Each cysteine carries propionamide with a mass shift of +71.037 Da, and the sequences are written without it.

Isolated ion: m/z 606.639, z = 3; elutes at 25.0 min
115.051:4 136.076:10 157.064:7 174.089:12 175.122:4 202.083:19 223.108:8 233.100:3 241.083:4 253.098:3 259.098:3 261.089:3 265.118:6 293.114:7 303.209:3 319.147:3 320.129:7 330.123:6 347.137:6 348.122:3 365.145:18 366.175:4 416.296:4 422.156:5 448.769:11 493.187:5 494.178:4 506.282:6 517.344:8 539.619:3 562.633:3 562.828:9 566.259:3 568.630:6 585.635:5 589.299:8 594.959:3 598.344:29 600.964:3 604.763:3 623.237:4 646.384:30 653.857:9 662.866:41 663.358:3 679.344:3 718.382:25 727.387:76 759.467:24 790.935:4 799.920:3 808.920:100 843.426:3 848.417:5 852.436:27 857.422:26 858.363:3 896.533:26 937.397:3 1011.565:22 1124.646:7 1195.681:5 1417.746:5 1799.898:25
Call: NSYEEALDHLETLKR (high, 99%)
Modified residues: none
Elemental formula: C78H124N22O28
Backbone bonds with an ion: 14 of 14
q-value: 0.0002
Peak assignments:
175.122 y1
303.209 y2
416.296 y3
517.344 y4
646.384 y5
759.467 y6
896.533 y7
448.769 y7++
1011.565 y8
506.282 y8++
1124.646 y9
562.828 y9++
1195.681 y10
598.344 y10++
662.866 y11++
727.387 y12++
808.920 y13++
539.619 y13+++
852.436 y14++
568.630 y14+++
202.083 b2
365.145 b3
623.237 b5
653.857 y11-H2O++
718.382 y12-H2O++
799.920 y13-H2O++
843.426 y14-H2O++
347.137 b3-H2O
348.122 b3-NH3
174.089 a2
600.964 precursor-NH3+++
265.118 int. YE-CO
293.114 int. YE
366.175 int. LDH
422.156 int. YEE
136.076 immonium Y

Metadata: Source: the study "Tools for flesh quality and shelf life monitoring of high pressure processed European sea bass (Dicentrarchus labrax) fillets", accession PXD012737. The sample under study is from Dicentrarchus labrax. Digestion enzyme: trypsin. Data were collected on TripleTOF 5600.